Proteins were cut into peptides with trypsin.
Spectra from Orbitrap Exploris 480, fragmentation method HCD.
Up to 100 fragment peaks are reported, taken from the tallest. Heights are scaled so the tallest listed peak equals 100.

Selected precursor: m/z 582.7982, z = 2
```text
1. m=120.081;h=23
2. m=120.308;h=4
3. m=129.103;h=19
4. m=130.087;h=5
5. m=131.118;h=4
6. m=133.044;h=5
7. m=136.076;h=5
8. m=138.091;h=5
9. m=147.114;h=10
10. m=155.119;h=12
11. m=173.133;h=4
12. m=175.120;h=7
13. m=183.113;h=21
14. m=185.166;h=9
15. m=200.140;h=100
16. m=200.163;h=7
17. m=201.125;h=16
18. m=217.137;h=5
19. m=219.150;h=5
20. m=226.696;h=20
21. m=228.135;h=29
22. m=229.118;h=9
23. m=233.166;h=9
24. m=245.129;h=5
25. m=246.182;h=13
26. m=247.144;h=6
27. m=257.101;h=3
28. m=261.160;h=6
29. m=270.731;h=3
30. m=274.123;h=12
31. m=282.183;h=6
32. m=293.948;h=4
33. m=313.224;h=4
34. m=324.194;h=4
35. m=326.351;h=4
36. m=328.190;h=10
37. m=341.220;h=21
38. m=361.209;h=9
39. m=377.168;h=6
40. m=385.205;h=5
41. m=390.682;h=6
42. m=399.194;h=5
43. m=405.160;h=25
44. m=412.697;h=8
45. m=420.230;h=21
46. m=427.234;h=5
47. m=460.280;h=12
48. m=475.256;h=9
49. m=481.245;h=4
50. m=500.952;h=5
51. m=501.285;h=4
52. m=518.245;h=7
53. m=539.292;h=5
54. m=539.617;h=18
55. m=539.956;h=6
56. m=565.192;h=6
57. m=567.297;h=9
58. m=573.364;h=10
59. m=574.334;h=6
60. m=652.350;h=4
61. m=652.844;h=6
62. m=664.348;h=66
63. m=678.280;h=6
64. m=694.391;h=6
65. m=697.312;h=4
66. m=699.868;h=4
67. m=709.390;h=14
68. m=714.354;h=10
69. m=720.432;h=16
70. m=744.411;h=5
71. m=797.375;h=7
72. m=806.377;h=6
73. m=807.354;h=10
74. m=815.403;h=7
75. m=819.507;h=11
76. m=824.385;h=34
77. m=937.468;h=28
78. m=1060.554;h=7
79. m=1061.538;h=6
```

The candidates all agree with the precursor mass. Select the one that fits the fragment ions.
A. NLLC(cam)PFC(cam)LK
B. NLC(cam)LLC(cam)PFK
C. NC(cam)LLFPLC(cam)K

The peptide is NLLC(cam)PFC(cam)LK (A).

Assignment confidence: 99%
Assigned peaks: 120.081 -> F immonium | 129.103 -> y1-H2O | 130.087 -> y1-NH3 | 133.044 -> C(cam) immonium | 147.114 -> y1 | 200.140 -> a2 | 217.137 -> int PF-CO | 228.135 -> b2 | 245.129 -> int PF | 274.123 -> int LC(cam) | 313.224 -> a3 | 324.194 -> b3-NH3 | 341.220 -> b3 | 405.160 -> int C(cam)PF | 412.697 -> y6++ | 420.230 -> y3 | 518.245 -> int LC(cam)PF | 565.192 -> int C(cam)PFC(cam) | 567.297 -> y4 | 664.348 -> y5 | 807.354 -> y6-NH3 | 824.385 -> y6 | 937.468 -> y7